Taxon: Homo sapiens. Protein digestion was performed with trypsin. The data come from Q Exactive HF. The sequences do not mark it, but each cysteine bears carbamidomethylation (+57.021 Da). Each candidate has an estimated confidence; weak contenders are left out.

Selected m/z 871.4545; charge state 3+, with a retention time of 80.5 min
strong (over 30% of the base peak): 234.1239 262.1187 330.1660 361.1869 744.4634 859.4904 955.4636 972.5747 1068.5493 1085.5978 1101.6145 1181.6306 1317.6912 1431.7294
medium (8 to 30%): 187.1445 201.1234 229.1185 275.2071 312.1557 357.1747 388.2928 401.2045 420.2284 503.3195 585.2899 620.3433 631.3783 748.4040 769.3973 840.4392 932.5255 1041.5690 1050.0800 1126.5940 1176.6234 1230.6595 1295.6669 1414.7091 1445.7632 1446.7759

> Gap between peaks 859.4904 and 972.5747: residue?
The gap is 113.0843, which matches leucine or isoleucine (L/I), residue mass 113.0841.

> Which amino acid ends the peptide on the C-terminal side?
That is lysine (K).

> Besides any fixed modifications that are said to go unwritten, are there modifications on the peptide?
Yes. To report: deamidation on N9.

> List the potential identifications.
NFVASHIAN(deam)ILNSEELDIQDLKK
How sure: almost certain, 99%

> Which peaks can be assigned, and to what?
int. N(deam)I-CO (201.1234), int. N(deam)I (229.1185), a2 (234.1239), b2 (262.1187), y2 (275.2071), int. DIQ (357.1747), b3 (361.1869), y3 (388.2928), y4 (503.3195), y5 (631.3783), y6 (744.4634), b7 (769.3973), b8 (840.4392), y7 (859.4904), b9 (955.4636), y8 (972.5747), b10 (1068.5493), y9 (1101.6145), y20²⁺ (1126.5940), b11 (1181.6306), y10 (1230.6595), b12 (1295.6669), y11 (1317.6912), y12-NH3 (1414.7091), y12 (1431.7294)

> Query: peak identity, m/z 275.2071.
m/z 275.2071 is assigned as y2, that is, the last 2 residues (KK), charge 1+.